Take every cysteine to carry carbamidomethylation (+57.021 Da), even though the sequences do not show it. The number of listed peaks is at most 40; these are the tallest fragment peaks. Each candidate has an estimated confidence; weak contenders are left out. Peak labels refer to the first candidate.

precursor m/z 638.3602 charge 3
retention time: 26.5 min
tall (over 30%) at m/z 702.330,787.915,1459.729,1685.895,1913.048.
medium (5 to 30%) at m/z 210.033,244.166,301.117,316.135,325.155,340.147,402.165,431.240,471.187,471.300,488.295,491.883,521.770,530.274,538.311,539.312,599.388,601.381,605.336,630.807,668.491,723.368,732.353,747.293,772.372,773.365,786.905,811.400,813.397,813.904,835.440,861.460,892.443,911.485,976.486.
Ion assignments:
y(4): 488.295
y(5) +I: 601.381
y(7) +EM: 861.460
y(7)++: 431.240
y(8) +D: 976.486
y(12): 1459.729
y(13)++ +L: 786.905
y(14) +L: 1685.895
y(15)+++ +K: 605.336
Assignment: VKLLIQNQDEMIKQGR (strong, 90%)
Monoisotopic mass: 1912.0564 Da | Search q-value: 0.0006 | From protein: ADP,ATP carrier protein (ABT, P27080) | Residues: 32-47 | Protein's organism: Chlamydomonas reinhardtii | Neutral mass: 1912.059 Da

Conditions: The biological material was derived from Chlamydomonas reinhardtii. Recorded for this sample: material: purified mitochondria; extract: immunoprecipitation eluate. The enzyme used for digestion was trypsin. MS used: Q Exactive.